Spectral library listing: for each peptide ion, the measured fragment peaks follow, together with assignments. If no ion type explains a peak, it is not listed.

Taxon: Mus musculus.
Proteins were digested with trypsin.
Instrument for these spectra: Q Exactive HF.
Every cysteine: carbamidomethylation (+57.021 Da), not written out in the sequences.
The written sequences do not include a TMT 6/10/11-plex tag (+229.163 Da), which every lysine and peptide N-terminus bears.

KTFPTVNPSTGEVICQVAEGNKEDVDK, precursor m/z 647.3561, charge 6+
mass=623.882;height=100 (b7 2+)
mass=517.326;height=66 (b5 2+)
mass=230.170;height=52 (intact tag)
mass=376.276;height=47 (y1)
mass=781.925;height=45 (y10 2+)
mass=566.860;height=42 (b6 2+)
mass=418.276;height=33 (b3 2+)
mass=681.886;height=25 (y8 2+)
mass=508.321;height=25 (b5-H2O 2+)
mass=133.043;height=20 (imm. C(cam))
mass=746.407;height=20 (y9 2+)
mass=289.096;height=19 (internal CQ)
mass=590.372;height=15 (y3)
mass=831.460;height=13 (y11 2+)
mass=491.303;height=13 (y2)
mass=120.081;height=12 (imm. F)
mass=1246.755;height=11 (b7)
mass=859.480;height=10 (b12 2+)
mass=835.545;height=9 (b3)
mass=705.399;height=9 (y4)
mass=288.119;height=8 (internal TGE)
mass=159.077;height=8 (internal TG)
mass=850.970;height=7 (b12-NH3 2+)
mass=557.854;height=7 (b6-H2O 2+)
mass=472.204;height=7 (internal PSTGE)
mass=187.071;height=7 (internal GE)
mass=834.441;height=6 (y5)
mass=571.272;height=6 (internal PSTGEV)
mass=344.741;height=6 (b2 2+)
mass=268.129;height=6 (internal PST-H2O)
mass=1033.646;height=6 (b5)
mass=794.959;height=5 (b11 2+)
mass=286.140;height=5 (internal PST)
mass=715.924;height=5 (b9 2+)
Reliability: almost certain, 99%

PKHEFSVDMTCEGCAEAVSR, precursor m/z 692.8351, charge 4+
mass=699.892;height=100 (b8 2+)
mass=230.170;height=41 (intact tag)
mass=849.388;height=24 (y8)
mass=592.845;height=23 (b6 2+)
mass=475.795;height=23 (b4 2+)
mass=432.256;height=23 (y4)
mass=632.337;height=20 (y6)
mass=561.299;height=18 (y5)
mass=175.119;height=18 (y1)
mass=806.931;height=16 (b10-H2O 2+)
mass=133.043;height=15 (imm. C(cam))
mass=549.329;height=13 (b5 2+)
mass=411.273;height=12 (b3 2+)
mass=262.151;height=12 (y2)
mass=466.931;height=11 (b8 3+)
mass=978.430;height=10 (y9)
mass=583.839;height=10 (b6-H2O 2+)
mass=245.124;height=9 (y2-NH3)
mass=201.087;height=8 (internal AE)
mass=642.379;height=7 (b7 2+)
mass=347.102;height=7 (internal CEG)
mass=765.413;height=7 (b9 2+)
mass=272.124;height=6 (internal AEA)
mass=361.219;height=6 (y3)
mass=158.092;height=6 (y1-NH3)
mass=792.367;height=5 (y7)
mass=329.091;height=5 (internal CEG-H2O)
mass=633.374;height=5 (b7-H2O 2+)
mass=262.086;height=5 (internal TC)
mass=290.080;height=4 (internal CE)
mass=1138.460;height=4 (y10)
mass=543.289;height=4 (y5-H2O)
mass=342.744;height=4 (b2 2+)
Reliability: almost certain, 99%